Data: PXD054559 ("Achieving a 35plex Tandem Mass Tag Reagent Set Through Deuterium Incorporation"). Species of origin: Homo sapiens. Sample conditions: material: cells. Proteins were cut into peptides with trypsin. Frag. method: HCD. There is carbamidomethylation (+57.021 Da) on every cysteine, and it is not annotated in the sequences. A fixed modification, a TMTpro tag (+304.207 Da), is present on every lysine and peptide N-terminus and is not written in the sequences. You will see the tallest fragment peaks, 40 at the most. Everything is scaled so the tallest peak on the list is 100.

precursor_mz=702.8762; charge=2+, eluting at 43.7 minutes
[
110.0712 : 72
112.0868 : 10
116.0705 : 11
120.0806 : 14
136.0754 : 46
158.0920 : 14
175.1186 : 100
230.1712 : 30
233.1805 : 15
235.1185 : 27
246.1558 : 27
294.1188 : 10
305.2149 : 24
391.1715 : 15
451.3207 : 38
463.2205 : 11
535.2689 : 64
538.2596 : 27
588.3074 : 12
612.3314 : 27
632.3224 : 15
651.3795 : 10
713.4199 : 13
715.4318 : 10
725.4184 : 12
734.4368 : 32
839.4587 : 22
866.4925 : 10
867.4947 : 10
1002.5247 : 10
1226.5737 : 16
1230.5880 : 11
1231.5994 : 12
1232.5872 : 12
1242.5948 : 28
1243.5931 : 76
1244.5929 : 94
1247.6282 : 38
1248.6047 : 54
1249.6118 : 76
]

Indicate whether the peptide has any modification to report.
No, there is none to report.

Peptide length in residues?
Peptide length = 9 residues.

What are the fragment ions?
112.09 immonium R-17 | 136.08 immonium Y | 158.09 y1-17 | 175.12 y1 | 305.21 whole tag | 612.33 b3 | 725.42 b4 | 839.46 b5 | 1002.52 b6

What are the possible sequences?
SGYINYLDR (99%)

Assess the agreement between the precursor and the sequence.
The computed m/z is 702.8758; the error is therefore +0.6 ppm.

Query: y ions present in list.
y1.

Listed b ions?
b3, b4, b5 and b6.

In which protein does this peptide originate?
WD repeat-containing protein 1 (WDR1, O75083), residues 298 to 306.